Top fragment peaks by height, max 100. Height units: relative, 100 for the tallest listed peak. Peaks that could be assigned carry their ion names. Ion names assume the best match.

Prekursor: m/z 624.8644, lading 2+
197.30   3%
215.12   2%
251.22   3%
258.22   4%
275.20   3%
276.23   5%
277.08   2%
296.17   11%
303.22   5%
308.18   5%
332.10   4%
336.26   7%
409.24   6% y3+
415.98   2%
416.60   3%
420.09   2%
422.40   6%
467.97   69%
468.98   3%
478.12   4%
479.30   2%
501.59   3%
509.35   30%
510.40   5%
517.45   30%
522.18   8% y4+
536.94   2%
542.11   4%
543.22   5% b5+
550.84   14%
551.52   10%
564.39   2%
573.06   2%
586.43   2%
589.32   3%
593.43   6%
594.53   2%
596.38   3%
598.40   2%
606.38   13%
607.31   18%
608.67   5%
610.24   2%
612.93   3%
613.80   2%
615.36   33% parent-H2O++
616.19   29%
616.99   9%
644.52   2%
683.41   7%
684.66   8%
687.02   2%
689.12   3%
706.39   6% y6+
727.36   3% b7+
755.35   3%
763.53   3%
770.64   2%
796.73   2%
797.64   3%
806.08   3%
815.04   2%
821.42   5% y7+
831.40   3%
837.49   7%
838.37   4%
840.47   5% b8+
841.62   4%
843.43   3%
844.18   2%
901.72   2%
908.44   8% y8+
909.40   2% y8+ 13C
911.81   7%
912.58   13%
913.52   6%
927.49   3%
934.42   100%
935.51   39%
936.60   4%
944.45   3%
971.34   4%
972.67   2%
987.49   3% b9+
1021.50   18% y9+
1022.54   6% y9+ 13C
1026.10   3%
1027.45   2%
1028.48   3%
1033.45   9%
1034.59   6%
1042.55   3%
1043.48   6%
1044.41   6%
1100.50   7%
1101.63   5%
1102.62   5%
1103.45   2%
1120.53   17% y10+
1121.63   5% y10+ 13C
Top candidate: KVLSDIAIFDK [strong, 90%]
Modified residues: none; Calculated monoisotopic mass: 1247.7125 Da; Bonds covered: 8 of 10; Order not fixed by the main ion series: I6-A7, D10-K11

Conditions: The protease used was trypsin. Fragments were measured at unit resolution, so match them within 0.5 m/z.